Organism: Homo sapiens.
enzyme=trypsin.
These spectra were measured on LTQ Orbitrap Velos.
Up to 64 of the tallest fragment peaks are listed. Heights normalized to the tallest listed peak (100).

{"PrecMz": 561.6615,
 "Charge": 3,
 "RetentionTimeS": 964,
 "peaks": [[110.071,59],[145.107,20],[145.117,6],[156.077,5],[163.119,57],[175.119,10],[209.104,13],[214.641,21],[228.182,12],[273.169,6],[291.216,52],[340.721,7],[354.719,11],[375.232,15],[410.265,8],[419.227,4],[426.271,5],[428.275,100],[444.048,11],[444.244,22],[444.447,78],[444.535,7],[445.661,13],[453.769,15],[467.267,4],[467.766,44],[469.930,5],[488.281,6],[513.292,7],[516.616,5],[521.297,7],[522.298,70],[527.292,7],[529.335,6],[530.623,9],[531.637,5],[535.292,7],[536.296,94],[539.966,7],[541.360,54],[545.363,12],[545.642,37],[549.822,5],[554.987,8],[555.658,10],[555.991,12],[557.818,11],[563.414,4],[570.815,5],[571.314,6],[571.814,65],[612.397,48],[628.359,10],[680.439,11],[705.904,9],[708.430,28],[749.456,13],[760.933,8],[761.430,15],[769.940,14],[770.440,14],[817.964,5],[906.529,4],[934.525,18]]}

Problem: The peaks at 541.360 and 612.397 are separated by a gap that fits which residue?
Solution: Spacing 71.037 -> alanine (A), residue mass 71.037.

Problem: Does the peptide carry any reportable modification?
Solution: Yes, report an iTRAQ 4-plex tag on the N-terminus, an iTRAQ 4-plex tag on K2 and an iTRAQ 4-plex tag on K10.

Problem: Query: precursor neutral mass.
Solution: Taking the proton mass 1.00728 off the m/z and then multiplying by 3 gives 1681.963 Da.

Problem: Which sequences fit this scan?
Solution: (itraq4)-QK(itraq4)YPEHAIHK(itraq4) (very strong)

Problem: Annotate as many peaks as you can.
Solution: 110.071 (imm. H), 209.104 (int(HA)), 214.641 (y2++), 273.169 (b1), 291.216 (y1), 354.719 (b3++), 375.232 (y5++), 410.265 (y2-H2O), 428.275 (y2), 467.766 (b5++), 488.281 (y7++), 527.292 (b6-H2O++), 536.296 (b6++), 541.360 (y3), 545.363 (b2), 555.658 (precursor-H2O+++), 555.991 (precursor-NH3+++), 571.814 (b7++), 612.397 (y4), 628.359 (b8++), 680.439 (a3), 705.904 (y9++), 708.430 (b3), 749.456 (y5), 906.529 (a5), 934.525 (b5)